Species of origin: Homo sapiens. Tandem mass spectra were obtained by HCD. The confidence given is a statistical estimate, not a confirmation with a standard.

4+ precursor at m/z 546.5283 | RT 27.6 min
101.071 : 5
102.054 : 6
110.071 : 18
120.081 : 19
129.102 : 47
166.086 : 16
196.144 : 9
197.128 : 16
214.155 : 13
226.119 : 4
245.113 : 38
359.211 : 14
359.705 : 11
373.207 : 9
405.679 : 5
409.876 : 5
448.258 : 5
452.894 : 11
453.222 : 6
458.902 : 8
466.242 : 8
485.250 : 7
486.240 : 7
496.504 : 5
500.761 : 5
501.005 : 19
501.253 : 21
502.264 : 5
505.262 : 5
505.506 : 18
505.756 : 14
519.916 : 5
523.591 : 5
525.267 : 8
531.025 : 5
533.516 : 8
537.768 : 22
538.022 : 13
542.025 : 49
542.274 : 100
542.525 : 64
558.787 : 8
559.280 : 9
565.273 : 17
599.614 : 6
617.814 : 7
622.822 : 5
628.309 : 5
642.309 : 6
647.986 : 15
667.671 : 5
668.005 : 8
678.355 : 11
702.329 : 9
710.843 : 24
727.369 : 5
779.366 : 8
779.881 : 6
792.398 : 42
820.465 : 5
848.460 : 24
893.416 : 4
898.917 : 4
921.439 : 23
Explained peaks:
ion	m/z
y1+	166.086
y4+	565.273
y5+	678.355
y6+	792.398
y7+	921.439
y8++	525.267
y10++	617.814
y12++	710.843
y13++	779.366
y13+++	519.916
y16+++	647.986
y16++++	486.240
y12-NH3++	702.329
y15-NH3++	898.917
b6-H2O++	373.207
b8-H2O++	466.242
b11-H2O++	622.822
a1+	101.071
a2+	214.155
parent-H2O++++	542.025
parent-NH3++++	542.274
E immonium	102.054
H immonium	110.071
F immonium	120.081
parent-NH3++++ M+1	542.525
Likeliest peptide: QIKQQHGEANKENIRQDF, secure, 99%
Mods: none
Elemental formula: C92H147N31O31
Mass error: -1.8 ppm
Intensity explained: 54%
Protein match: Pre-mRNA-splicing factor SPF27 (BCAS2, O75934)
Position in protein: 208-225
Taxon: Homo sapiens
Observed mass: 2182.084 Da